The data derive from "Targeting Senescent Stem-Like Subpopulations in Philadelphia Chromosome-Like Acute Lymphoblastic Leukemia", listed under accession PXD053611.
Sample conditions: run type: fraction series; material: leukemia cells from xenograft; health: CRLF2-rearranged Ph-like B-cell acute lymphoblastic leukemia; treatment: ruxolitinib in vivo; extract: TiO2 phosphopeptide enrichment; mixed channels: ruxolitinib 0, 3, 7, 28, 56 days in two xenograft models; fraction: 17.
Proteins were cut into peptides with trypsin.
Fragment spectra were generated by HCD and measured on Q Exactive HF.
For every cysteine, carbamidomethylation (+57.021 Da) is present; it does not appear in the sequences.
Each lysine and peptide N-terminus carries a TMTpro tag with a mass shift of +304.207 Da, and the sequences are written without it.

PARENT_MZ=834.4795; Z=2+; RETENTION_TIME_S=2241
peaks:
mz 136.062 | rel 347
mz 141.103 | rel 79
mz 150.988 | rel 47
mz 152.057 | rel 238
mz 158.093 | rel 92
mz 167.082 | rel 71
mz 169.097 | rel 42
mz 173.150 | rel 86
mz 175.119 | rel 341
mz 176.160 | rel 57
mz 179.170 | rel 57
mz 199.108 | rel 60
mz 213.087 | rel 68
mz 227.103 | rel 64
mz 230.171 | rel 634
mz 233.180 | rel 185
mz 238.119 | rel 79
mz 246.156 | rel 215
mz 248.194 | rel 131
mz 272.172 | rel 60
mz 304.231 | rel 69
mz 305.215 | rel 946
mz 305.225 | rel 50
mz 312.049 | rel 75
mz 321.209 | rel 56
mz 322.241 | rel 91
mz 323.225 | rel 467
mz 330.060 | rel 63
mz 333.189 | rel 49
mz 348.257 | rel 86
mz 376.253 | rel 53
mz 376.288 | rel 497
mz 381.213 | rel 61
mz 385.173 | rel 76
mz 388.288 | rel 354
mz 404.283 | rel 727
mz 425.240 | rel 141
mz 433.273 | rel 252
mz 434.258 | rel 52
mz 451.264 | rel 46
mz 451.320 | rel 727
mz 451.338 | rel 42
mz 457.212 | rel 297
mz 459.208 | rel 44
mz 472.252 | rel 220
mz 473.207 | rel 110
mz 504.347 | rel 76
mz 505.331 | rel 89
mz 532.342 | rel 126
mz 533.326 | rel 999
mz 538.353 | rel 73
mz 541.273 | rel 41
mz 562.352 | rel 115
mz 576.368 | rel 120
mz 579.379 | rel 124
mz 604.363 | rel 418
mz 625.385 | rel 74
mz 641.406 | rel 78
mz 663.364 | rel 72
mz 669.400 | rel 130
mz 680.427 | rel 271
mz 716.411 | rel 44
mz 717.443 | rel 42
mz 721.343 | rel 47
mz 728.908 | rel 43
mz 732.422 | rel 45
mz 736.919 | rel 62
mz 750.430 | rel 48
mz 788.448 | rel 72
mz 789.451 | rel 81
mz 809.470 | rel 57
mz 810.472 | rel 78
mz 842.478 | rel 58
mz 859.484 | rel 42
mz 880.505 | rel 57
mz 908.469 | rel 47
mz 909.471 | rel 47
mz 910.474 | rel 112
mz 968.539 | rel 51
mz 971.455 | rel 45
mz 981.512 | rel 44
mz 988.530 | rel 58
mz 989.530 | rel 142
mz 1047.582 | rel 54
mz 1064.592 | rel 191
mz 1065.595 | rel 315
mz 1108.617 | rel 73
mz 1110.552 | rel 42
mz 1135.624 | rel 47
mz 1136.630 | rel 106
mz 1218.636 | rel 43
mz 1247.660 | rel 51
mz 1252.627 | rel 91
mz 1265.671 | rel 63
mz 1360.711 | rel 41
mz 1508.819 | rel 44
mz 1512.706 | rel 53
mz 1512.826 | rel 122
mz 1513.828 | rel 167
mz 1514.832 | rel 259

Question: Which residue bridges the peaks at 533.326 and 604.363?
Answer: A difference of 71.037 is observed; it matches alanine (A), residue mass 71.037.

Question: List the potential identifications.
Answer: VEAPSAETQK
P(correct): 99%

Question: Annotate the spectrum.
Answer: 451.32 [y1]; 579.38 [y2]; 680.43 [y3]; 809.47 [y4]; 880.51 [y5]; 1064.59 [y7]; 1135.62 [y8]; 404.28 [b1]; 533.33 [b2]; 604.36 [b3]; 788.45 [b5]; 859.48 [b6]; 988.53 [b7]; 562.35 [y2-17]; 376.29 [a1]; 505.33 [a2]; 576.37 [a3]; 385.17 [internal EAPS]; 305.22 [tag ion]

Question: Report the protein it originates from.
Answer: Proliferation marker protein Ki-67 (Mki67, E9PVX6), residues 392 to 401.

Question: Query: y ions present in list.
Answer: y1, y2, y3, y4, y5, y7 and y8.

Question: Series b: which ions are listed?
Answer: b1, b2, b3, b5, b6 and b7.